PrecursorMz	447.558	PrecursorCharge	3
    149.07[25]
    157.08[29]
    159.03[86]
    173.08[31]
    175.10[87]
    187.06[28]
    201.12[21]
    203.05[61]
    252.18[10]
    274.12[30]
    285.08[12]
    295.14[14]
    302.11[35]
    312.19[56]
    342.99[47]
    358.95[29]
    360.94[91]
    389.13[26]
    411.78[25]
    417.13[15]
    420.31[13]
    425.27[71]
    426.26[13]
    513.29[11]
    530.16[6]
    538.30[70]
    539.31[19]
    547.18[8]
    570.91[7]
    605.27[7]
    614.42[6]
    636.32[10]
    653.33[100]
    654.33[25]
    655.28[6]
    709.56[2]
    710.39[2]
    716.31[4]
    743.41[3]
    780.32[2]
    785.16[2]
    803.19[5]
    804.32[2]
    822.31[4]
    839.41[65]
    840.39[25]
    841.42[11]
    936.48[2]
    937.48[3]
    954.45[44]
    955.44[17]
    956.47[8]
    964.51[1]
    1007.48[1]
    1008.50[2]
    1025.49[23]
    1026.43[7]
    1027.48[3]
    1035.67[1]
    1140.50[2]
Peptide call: ISDADWDIIHR
Estimated confidence: 99%
Not ruled out: nothing close
Mods: none; Calculated mass: 1339.6521 Da; Explained intensity: 64%; Cleavages seen: 10 of 10; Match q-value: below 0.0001; Neutral mass: 1339.652 Da
Interpreted peaks: y1-H2O 157.08, W immonium 159.03, a2 173.08, y1 175.10, b2 201.12, y2-NH3 295.14, y2 312.19, y6²⁺ 420.31, y3 425.27, y3+i 426.26, y8²⁺ 513.29, y4 538.30, y4+i 539.31, y9²⁺ 570.91, y10-H2O²⁺ 605.27, y10²⁺ 614.42, y5-NH3 636.32, y5 653.33, y5+i 654.33, b7 803.19, b7+i 804.32, y6-NH3 822.31, y6 839.41, y6+i 840.39, y7-H2O 936.48, y7-NH3 937.48, y7 954.45, y7+i 955.44, y8-NH3 1008.50, y8 1025.49, y8+i 1026.43, y9 1140.50

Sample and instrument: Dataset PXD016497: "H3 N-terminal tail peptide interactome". Taxonomy: Xenopus laevis. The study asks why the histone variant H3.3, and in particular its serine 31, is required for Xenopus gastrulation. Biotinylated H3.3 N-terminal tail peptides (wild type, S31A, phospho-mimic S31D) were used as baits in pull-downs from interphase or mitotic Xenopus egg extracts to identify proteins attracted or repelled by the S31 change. Experimental condition: material: egg extract; extract: biotinylated H3.3 N-terminal tail peptide pull-down, streptavidin beads. Digestion protease: trypsin. Spectra were recorded on Orbitrap Fusion using HCD fragmentation. Fragment tolerance: 0.5 m/z.